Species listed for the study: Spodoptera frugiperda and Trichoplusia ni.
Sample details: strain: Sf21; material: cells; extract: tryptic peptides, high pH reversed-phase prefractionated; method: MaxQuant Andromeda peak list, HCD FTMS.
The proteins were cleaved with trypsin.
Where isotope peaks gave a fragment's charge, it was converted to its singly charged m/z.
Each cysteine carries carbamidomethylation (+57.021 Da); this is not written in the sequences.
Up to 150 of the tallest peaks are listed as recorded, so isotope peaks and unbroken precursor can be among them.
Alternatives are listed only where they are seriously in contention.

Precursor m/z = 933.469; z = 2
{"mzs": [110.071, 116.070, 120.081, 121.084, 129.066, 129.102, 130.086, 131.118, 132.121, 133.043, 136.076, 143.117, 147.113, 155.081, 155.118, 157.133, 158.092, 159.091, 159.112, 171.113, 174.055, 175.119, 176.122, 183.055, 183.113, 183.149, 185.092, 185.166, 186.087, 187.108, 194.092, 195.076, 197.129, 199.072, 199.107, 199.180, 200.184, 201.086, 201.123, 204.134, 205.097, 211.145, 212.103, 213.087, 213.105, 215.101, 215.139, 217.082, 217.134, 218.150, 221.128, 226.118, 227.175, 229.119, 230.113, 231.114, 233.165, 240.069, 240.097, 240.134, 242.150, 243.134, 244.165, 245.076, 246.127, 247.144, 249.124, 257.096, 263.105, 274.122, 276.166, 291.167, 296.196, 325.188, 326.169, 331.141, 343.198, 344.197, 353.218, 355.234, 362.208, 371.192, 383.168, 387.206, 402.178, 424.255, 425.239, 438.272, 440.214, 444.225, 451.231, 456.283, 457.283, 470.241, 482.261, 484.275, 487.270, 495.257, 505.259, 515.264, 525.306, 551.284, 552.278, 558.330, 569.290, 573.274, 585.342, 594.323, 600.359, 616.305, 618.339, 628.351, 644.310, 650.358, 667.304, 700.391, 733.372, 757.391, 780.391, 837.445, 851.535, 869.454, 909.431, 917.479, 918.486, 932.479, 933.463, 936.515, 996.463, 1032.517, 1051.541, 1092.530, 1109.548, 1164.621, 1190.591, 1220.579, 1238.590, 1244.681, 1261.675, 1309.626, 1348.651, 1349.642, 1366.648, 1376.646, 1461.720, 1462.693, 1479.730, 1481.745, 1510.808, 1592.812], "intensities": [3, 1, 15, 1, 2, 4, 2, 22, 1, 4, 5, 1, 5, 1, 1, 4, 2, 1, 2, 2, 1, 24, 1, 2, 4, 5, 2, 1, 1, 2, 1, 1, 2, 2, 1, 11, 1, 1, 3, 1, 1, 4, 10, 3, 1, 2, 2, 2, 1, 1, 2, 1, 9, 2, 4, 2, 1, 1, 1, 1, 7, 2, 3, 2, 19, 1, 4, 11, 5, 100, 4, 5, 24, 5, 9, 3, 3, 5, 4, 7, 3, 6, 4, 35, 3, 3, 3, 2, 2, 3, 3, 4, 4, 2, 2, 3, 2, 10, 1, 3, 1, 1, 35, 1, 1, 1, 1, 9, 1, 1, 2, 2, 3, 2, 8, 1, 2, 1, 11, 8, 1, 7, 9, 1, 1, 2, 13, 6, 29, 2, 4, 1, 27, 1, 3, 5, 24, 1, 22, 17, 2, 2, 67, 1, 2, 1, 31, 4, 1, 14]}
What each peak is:
y1+ +R	175.119
y3+ +FE	451.231
y4+ +T	552.278
y5+ +D	667.304
y6+ +L	780.391
y7+ +E	909.431
y8+ +S	996.463
y9+ +L	1109.548
y10+ +E	1238.590
y11+ +A	1309.626
y12+ +G	1366.648
y13+ +L	1479.730
y14+ +I	1592.812
b2+ +LC	274.122
b3+ +I	387.206
b6+ +LGA	628.351
b7+ +E	757.391
y1-NH3+	158.092
y9-NH3+	1092.530
y10-H2O+	1220.579
y13-H2O+	1461.720
y13-NH3+	1462.693
a2+	246.127
precursor++	933.463
int GA	129.066
int LG-CO	143.117
int LG	171.113
int LS-H2O	183.113
int SE-H2O	199.072
int IL-CO	199.180
int AE	201.086
int LS	201.123
int EL-CO	215.139
int SE	217.082
int TF-CO	221.128
int IL	227.175
int LD	229.119
int TF-H2O	231.114
int LGA	242.150
int EL	243.134
int TF	249.124
int ILGA	355.234
int LGAE	371.192
int CILG	444.225
imm. F	120.081
imm. C(cam)	133.043
imm. F M+1	121.084
y1+ M+1	176.122
int IL-CO M+1	200.184
Matches:
  LCILGAELSELDTFER | 99%
Modified residues: only the fixed ones
Intensity explained: 64%
Bond coverage: 13 of 15
Observed mass: 1864.923 Da